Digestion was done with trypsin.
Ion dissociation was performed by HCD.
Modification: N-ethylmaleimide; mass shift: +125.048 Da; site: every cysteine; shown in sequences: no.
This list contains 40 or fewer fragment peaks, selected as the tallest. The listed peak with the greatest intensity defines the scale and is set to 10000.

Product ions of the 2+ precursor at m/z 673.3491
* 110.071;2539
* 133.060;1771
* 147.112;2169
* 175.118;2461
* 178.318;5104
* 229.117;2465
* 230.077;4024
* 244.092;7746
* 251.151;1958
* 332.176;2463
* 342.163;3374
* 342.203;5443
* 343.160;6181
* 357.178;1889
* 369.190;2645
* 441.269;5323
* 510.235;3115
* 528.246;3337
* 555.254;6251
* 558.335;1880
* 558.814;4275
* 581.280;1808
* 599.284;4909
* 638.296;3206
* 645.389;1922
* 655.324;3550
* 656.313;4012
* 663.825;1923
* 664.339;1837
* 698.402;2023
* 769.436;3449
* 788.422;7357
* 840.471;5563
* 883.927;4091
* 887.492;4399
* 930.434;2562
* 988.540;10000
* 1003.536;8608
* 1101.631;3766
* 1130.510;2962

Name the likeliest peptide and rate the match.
{"NDLYAAHALMVK": 0.99}

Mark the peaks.
y1 (147.112), y6 (698.402), y7 (769.436), y8 (840.471), y9 (1003.536), y10++ (558.814), b2 (230.077), b3 (343.160), precursor-H2O++ (664.339), imm H (110.071)
Probably co-isolated: DQITVTEVNVAR, charge 2, m/z 672.86; its peaks: y1 (175.118), b2 (244.092), b3 (357.178), y5 (558.335), y7 (788.422), y8 (887.492), y9 (988.540)